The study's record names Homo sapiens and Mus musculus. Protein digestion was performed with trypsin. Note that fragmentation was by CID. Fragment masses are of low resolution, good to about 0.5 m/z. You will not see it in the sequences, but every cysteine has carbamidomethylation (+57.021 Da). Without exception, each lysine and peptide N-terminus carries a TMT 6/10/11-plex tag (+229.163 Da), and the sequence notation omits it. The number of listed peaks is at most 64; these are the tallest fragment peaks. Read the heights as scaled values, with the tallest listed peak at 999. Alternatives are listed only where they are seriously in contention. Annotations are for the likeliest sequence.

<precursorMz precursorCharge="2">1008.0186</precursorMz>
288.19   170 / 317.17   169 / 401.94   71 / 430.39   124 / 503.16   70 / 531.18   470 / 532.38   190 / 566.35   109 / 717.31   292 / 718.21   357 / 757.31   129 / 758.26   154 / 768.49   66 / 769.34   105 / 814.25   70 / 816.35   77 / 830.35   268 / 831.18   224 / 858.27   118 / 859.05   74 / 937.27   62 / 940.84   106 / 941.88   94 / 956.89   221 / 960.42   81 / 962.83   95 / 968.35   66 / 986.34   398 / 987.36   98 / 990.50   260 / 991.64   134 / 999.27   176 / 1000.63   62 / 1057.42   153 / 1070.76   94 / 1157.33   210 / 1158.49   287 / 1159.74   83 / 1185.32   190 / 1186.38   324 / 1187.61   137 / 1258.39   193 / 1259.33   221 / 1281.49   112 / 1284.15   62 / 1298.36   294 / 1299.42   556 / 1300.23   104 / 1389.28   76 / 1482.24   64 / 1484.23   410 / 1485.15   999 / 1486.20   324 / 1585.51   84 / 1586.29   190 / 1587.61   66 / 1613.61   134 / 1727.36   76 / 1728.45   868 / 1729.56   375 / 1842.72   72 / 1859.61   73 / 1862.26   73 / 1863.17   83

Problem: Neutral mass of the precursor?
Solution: By the relation M = (m/z − 1.00728) × 2, M is 2014.023 Da.

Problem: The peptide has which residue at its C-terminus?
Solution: Residue: arginine (R).

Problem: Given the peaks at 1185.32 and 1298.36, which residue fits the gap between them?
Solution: The gap is 113.04, which matches leucine or isoleucine (L/I), residue mass 113.08.

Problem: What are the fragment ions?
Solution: 288.19 [y2], 317.17 [b1], 401.94 [a2], 503.16 [a3], 531.18 [b3], 717.31 [y6], 757.31 [b5], 830.35 [y7 or a6], 858.27 [b6], 937.27 [b7-H2O], 1157.33 [y10], 1185.32 [b9], 1258.39 [y11], 1298.36 [b10], 1484.23 [y13], 1585.51 [y14]

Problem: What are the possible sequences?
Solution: SITPETPTEIPCGDIR (confidence 0.99)

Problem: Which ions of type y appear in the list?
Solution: y2, y6, y10, y11, y13 and y14.

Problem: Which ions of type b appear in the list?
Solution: b1, b3, b5, b6, b9 and b10.

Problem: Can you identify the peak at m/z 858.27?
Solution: The signal at m/z 858.27 corresponds to b6, namely the first 6 residues (SITPET), charge 1+.

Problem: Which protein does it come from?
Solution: Sodium-dependent serotonin transporter (SLC6A4, P31645, Homo sapiens), residues 611 to 626; the same sequence is also encoded elsewhere (other genes: 1).